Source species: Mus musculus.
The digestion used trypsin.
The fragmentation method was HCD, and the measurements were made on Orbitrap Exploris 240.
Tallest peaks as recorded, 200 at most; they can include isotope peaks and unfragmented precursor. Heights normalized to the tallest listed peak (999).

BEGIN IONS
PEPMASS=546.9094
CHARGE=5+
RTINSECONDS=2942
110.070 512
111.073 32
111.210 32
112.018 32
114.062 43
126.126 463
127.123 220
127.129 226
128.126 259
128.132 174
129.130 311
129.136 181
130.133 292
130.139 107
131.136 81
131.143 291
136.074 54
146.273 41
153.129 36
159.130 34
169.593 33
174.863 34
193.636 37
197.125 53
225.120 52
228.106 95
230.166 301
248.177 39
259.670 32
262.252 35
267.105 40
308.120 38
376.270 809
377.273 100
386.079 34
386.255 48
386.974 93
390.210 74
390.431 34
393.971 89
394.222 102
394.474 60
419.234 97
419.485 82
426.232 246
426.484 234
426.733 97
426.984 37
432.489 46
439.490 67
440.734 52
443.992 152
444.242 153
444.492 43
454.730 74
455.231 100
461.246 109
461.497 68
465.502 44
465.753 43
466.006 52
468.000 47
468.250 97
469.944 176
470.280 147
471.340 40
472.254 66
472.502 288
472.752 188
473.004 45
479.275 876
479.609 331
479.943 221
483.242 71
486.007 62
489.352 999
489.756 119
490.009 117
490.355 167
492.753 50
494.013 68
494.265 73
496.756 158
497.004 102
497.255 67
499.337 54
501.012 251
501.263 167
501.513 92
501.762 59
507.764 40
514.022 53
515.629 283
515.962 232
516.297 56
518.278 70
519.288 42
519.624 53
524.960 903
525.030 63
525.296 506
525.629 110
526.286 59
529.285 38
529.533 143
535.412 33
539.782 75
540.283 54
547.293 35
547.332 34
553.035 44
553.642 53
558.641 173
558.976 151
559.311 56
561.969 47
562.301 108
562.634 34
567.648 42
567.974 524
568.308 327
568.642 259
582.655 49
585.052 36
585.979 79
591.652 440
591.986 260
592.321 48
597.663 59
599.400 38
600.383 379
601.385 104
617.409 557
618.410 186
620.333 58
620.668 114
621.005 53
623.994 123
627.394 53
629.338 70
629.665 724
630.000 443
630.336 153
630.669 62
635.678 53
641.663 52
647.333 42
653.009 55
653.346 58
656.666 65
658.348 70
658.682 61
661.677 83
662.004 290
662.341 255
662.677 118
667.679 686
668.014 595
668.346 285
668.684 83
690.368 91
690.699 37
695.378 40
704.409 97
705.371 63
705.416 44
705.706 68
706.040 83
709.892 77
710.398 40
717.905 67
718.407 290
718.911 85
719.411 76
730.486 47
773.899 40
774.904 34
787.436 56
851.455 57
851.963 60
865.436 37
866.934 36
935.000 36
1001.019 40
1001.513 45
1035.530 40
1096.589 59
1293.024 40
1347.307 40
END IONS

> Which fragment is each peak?
y1 = 376.270, y2 = 489.352, y3 = 617.409, y4 = 730.486, b1++ = 193.636, b4++ = 390.210, b5++ = 454.730, b6++ = 483.242, b7++ = 539.782, b8++ = 718.407, b8+++ = 479.275, b9+++ = 524.960, b10++ = 851.455, b10+++ = 567.974, b11+++ = 591.652, b12+++ = 629.665, b13++ = 1001.019, b13+++ = 667.679, b14+++ = 705.371, y2-H2O = 471.340, y3-H2O = 599.400, y3-NH3 = 600.383, b8-NH3++ = 709.892, int(HE) = 267.105, H immonium = 110.070, Y immonium = 136.074, cleaved tag = 230.166, reporter ion = 126.126, reporter ion = 127.123, reporter ion = 127.129, reporter ion = 128.126, reporter ion = 128.132, reporter ion = 129.130, reporter ion = 129.136, reporter ion = 130.133, reporter ion = 130.139, reporter ion = 131.136, reporter ion = 131.143, H immonium iso1 = 111.073, y1 iso1 = 377.273, b8+++ iso1 = 479.609, b8+++ iso2 = 479.943, y2 iso1 = 490.355, b9+++ iso1 = 525.296, b9+++ iso2 = 525.629, b7++ iso1 = 540.283, b10+++ iso1 = 568.308, b10+++ iso2 = 568.642, b11+++ iso1 = 591.986, b11+++ iso2 = 592.321, y3-NH3 iso1 = 601.385, y3 iso1 = 618.410, b12+++ iso1 = 630.000, b12+++ iso2 = 630.336, b12+++ iso3 = 630.669, b13+++ iso1 = 668.014, b13+++ iso2 = 668.346, b13+++ iso3 = 668.684, b14+++ iso1 = 705.706, b14+++ iso2 = 706.040, b8-NH3++ iso1 = 710.398, b8++ iso1 = 718.911, b8++ iso2 = 719.411, b10++ iso1 = 851.963, b13++ iso1 = 1001.513

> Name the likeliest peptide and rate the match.
(tmt)-RTYEEGLK(tmt)HEANNLQLK(tmt)
Estimated confidence: 0.99

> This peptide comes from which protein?
Stress-induced-phosphoprotein 1 (Stip1, Q60864), residues 93 to 109.